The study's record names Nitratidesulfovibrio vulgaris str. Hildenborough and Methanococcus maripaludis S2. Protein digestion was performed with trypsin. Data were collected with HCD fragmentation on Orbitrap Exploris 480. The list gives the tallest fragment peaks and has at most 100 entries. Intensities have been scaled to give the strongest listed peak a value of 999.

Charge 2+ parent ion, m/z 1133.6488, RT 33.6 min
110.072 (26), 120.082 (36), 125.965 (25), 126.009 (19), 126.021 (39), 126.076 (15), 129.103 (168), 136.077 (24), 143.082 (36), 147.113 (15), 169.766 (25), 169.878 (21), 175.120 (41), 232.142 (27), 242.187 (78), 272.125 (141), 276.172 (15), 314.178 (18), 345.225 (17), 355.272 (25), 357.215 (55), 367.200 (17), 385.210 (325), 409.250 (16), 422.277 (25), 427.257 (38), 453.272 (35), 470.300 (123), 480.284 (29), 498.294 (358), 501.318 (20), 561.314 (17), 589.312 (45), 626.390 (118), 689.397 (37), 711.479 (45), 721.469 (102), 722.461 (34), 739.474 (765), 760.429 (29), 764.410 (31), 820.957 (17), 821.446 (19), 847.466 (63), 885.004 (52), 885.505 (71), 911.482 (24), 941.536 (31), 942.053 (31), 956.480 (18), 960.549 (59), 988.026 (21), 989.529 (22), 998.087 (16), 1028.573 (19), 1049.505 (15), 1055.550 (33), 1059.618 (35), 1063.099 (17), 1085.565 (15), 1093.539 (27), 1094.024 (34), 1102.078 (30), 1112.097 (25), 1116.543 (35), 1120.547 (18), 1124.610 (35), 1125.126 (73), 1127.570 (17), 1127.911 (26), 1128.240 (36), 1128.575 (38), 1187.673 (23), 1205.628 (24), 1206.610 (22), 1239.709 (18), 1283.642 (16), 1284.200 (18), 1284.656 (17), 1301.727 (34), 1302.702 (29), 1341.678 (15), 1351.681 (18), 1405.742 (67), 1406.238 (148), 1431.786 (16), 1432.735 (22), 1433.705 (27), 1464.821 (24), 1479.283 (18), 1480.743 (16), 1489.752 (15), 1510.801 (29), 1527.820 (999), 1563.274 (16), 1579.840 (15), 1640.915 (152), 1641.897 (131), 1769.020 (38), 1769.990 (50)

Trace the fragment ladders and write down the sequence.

The 2+ precursor at m/z 1133.6488 corresponds to a neutral mass of 2265.283 Da.

y ions, from the C-terminus, starting at water plus a proton (19.018):
y1 175.120: +156.102 = R
y2 232.142: +57.022 = G
y3 345.225: +113.083 = L/I
y? 501.318: +156.093 = tentatively R, or G + V, order unknown
y? 689.397: +188.079 = tentatively G + M, or S + T, order unknown
y? 760.429: +71.032 = A
y? 847.466: +87.037 = S
y? 960.549: +113.083 = L/I
y? 1059.618: +99.069 = V
y? 1187.673: +128.055 = Q
y? 1301.727: +114.054 = N
y? 1527.820: +226.093 = tentatively E + P, order unknown
y? 1640.915: +113.095 = L/I
From the final y ion to the whole peptide (MH+): 625.38 = residues left unassigned

b series, read from the N-terminus, starting from a proton (1.007):
b2 143.082: +142.075 = possibly A + A
b3 272.125: +129.043 = E
b4 385.210: +113.085 = L/I
b5 498.294: +113.084 = L/I
b6 626.390: +128.096 = K
b7 739.474: +113.084 = L/I

Combined: {142.075}ELLKL{226.093}NQVLSA{188.079}{156.093}LGR. These steps give only the mass of each gap. Read L as L or I.

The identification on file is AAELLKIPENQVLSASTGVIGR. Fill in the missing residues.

- AA: calculated 142.074, observed 142.075
- PE: calculated 226.095, observed 226.093
- ST: calculated 188.080, observed 188.079
- GV: calculated 156.090, observed 156.093
Peptide mass: 2265.269 Da (calculated).

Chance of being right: 0.99
Annotation: b2 at 143.082; y1 at 175.120; y2 at 232.142; int. LK at 242.187; b3 at 272.125; y3 at 345.225; int. LLK at 355.272; a4 at 357.215; b4-H2O at 367.200; b4 at 385.210; int. AELL at 427.257; a5 at 470.300; b5-H2O at 480.284; b5 at 498.294; y5 at 501.318; b6 at 626.390; y7 at 689.397; a7 at 711.479; b7-H2O at 721.469; b7 at 739.474; y8 at 760.429; y15²⁺ at 764.410; y16²⁺ at 820.957; y9 at 847.466; y17²⁺ at 885.004; y17²⁺+i at 885.505; y18²⁺ at 941.536; y10 at 960.549; y19²⁺ at 998.087; y11 at 1059.618; precursor-NH3²⁺ at 1125.126; y12 at 1187.673; y13 at 1301.727; y15-NH3 at 1510.801; y15 at 1527.820; y16 at 1640.915